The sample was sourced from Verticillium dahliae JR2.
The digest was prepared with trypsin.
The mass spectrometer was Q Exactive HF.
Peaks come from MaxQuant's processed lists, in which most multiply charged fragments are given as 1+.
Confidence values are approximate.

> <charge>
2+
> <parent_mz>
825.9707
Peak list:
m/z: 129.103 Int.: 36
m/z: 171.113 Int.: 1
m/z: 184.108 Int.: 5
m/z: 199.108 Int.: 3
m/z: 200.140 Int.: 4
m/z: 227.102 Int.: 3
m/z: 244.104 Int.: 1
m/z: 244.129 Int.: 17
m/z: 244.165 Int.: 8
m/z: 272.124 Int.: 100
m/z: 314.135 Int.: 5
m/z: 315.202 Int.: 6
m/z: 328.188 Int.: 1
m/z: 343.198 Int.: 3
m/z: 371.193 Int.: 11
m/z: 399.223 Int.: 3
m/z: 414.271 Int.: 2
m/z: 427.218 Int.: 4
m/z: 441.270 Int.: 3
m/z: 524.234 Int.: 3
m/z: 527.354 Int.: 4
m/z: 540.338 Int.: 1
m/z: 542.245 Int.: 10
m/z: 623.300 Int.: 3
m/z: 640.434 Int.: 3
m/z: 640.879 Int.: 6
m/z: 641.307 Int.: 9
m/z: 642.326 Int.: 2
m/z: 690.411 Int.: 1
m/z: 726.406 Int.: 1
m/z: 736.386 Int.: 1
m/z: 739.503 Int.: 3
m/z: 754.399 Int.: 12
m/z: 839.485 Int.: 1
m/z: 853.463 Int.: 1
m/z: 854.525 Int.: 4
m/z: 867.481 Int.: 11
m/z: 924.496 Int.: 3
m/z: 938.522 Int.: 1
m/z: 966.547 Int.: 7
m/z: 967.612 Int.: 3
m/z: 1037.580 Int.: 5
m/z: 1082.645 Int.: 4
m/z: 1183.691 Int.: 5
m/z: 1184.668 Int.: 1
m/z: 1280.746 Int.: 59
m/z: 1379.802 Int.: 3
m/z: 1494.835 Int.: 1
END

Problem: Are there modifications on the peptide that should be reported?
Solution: Yes. Modification(s): carbamidomethylation on the N-terminus.

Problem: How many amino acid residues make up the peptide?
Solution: 15 residues.

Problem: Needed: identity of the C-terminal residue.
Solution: Lysine, written K.

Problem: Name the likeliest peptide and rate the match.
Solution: [Carbamidomethyl]-VDVPTDIDVILVAPK
Reliability: strong, 85%
Other candidates: none in contention

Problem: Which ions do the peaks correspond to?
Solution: 129.10 (a1) | 171.11 (VA internal) | 199.11 (PT internal) | 244.13 (a2) | 244.17 (y2) | 272.12 (b2) | 314.14 (PTD internal) | 315.20 (y3) | 328.19 (IDV internal) | 343.20 (a3) | 371.19 (b3) | 414.27 (y4) | 427.22 (PTDI internal) | 441.27 (IDVI internal) | 527.35 (y5) | 542.25 (PTDID internal) | 640.43 (y6) | 640.88 (y12^2) | 690.41 (y13^2) | 739.50 (y7) | 854.53 (y8) | 967.61 (y9) | 1082.65 (y10) | 1183.69 (y11) | 1280.75 (y12) | 1379.80 (y13) | 1494.84 (y14)

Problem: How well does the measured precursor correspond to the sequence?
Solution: The m/z calculates to 825.9693, so the error is +1.7 ppm.

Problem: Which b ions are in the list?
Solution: b2 and b3.

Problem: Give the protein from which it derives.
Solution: Ketol-acid reductoisomerase, mitochondrial (BJF96_g7234, A0A2J8BXJ1), residues 190 to 204.